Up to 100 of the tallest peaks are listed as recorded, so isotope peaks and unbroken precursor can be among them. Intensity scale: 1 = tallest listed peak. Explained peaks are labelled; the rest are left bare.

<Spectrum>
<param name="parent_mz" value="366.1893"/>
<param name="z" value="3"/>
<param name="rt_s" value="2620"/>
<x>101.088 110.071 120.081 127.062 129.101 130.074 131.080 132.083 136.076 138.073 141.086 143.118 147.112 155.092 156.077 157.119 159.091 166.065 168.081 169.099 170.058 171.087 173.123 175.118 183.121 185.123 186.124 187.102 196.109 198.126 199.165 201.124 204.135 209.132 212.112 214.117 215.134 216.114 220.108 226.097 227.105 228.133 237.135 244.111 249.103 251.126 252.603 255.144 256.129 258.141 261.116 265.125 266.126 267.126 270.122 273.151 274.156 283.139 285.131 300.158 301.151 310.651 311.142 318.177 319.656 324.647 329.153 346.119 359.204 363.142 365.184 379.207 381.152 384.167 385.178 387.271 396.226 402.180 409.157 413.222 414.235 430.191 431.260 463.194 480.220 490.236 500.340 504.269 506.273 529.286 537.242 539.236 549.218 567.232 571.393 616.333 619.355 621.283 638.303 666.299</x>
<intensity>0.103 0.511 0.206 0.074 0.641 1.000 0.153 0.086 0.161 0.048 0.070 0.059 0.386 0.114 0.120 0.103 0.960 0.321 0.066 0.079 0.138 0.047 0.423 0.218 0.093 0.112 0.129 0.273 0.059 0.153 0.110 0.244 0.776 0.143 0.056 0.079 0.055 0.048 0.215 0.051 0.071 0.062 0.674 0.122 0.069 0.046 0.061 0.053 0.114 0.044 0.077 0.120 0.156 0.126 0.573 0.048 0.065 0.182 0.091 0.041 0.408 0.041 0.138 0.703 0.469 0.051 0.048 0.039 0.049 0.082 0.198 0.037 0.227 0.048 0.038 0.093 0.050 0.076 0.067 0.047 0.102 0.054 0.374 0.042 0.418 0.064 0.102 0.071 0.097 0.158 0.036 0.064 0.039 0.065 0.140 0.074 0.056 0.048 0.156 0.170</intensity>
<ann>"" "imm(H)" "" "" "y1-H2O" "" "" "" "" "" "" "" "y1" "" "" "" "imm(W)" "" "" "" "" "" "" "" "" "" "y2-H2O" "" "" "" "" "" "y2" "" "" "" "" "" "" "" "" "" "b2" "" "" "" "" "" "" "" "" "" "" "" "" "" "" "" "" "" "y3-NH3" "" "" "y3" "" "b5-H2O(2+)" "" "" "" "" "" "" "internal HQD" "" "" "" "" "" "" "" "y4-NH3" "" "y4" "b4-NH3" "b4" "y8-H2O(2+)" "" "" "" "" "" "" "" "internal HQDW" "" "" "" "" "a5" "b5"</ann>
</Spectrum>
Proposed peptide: VHQDWLNGK, 99%
Elemental formula: C49H73N15O14 | Calculated monoisotopic mass: 1095.5461 Da | Error: -0.1 ppm | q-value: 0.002 | Organism: Homo sapiens | Observed mass: 1095.546 Da | Peptide ends: one end was not made by the enzyme

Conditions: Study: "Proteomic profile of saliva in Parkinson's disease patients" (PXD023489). The sample was obtained from Homo sapiens. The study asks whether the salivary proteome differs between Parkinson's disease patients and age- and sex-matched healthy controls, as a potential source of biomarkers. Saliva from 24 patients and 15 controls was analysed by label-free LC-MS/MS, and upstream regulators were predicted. Sample conditions: material: saliva. Digestion of the proteins employed trypsin. These spectra were measured on Q Exactive.